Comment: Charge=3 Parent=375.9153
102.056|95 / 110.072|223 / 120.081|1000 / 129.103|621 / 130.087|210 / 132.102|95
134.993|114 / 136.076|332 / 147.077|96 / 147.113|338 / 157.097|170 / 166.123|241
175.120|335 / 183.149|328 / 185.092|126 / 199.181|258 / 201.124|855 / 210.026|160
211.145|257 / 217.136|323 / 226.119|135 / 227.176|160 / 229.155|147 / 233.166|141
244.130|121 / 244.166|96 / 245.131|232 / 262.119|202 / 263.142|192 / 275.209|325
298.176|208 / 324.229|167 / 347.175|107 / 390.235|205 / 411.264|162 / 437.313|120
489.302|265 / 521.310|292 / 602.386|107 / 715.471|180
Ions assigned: 147.113 y1 +K | 275.209 y2 +K | 390.235 y3 +D | 489.302 y4 +V | 602.386 y5 +L | 715.471 y6 +L | 185.092 b2 +SP | 298.176 b3 +L | 411.264 b4 +I | 129.103 y1-H2O | 130.087 y1-NH3 | 157.097 a2 | 324.229 int PLI | 437.313 int PLIL
Interpretation: SPLILLVDKK, probability 0.99
Mods: none; Elemental formula: C53H96N12O14; Precursor mass error: +6.4 ppm; Explained intensity: 33%; Cleavages seen: 8 of 9; Neutral mass: 1124.724 Da; Order not shown by the fragments: S1-P2

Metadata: The sample was digested using trypsin. The instrument was Q Exactive, and the fragmentation method was HCD.